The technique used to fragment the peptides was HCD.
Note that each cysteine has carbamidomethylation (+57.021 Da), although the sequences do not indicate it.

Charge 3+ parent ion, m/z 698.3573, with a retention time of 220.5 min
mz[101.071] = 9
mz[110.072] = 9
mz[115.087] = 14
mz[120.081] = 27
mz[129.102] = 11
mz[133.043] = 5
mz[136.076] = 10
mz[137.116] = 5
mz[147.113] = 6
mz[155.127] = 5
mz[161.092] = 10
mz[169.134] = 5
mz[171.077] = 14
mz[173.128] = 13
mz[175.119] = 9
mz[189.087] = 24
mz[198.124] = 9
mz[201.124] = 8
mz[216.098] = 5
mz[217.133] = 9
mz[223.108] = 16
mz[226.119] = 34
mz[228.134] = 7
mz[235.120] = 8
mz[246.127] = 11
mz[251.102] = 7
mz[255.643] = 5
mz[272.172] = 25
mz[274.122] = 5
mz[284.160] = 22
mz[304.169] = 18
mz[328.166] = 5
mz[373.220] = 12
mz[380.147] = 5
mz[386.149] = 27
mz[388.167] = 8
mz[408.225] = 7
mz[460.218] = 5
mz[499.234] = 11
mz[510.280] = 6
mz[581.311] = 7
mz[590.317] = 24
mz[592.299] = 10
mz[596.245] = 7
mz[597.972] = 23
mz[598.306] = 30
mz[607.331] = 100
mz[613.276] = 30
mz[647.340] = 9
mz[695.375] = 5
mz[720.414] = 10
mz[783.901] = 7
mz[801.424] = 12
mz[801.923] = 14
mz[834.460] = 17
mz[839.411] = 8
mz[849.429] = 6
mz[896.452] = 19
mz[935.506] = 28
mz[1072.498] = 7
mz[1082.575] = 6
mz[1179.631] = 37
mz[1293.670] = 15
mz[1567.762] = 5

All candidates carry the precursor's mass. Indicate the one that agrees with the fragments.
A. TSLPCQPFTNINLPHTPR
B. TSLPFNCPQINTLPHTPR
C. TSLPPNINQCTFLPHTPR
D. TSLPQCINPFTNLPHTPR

It is D, TSLPQCINPFTNLPHTPR.

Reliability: 99%
Peak identities: {"imm Q": 101.071, "imm H": 110.072, "imm F": 120.081, "imm C(cam)": 133.043, "a_2": 161.092, "b_2-H2O": 171.077, "internal SL-CO": 173.128, "y_1": 175.119, "b_2": 189.087, "internal PQ-CO": 198.124, "internal SL": 201.124, "internal TN": 216.098, "internal PQ": 226.119, "internal IN": 228.134, "internal PH": 235.120, "internal CI-CO": 246.127, "y_4^2+": 255.643, "y_2": 272.172, "internal CI": 274.122, "b_3-H2O": 284.160, "y_5^2+": 304.169, "y_3": 373.220, "internal PQC": 386.149, "internal CIN": 388.167, "internal NPFT": 460.218, "internal LPQC": 499.234, "y_4": 510.280, "y_10-H2O^2+": 581.311, "y_10^2+": 590.317, "y_15^3+": 597.972, "y_15^3+ iso1": 598.306, "y_5": 607.331, "internal PQCIN": 613.276, "y_11^2+": 647.340, "y_6": 720.414, "y_13^2+": 783.901, "y_7": 834.460, "y_14-NH3^2+": 839.411, "y_15^2+": 896.452, "y_8": 935.506, "y_9": 1082.575, "y_10": 1179.631, "y_11": 1293.670}